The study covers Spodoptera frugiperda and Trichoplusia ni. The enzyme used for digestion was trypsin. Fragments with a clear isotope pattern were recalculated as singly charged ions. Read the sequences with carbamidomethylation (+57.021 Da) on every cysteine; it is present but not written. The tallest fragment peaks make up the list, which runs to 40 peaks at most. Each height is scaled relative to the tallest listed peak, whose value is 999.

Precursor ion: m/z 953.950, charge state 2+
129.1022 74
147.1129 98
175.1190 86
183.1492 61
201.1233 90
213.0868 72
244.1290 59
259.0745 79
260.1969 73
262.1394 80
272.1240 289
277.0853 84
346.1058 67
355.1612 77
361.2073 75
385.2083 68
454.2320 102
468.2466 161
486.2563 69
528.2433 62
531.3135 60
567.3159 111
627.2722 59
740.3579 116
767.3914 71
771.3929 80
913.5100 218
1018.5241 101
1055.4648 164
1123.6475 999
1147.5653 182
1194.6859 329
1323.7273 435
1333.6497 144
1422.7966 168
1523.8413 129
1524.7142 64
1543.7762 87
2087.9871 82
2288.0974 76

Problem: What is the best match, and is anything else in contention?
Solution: EM[+15.9949]SPLWEMVQEGVDIK
Assignment confidence: 99%

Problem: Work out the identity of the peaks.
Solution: [(1147.57, "y10"), (1333.65, "y11"), (1018.52, "y9"), (147.11, "y1"), (1543.78, "y13"), (277.09, "b2"), (771.39, "y7-NH3"), (259.07, "b2-H2O"), (129.10, "y1-H2O"), (260.20, "y2"), (213.09, "b2-CH4SO"), (346.11, "b3-H2O"), (531.31, "y5")]

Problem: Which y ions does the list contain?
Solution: y1, y2, y5, y9, y10, y11 and y13.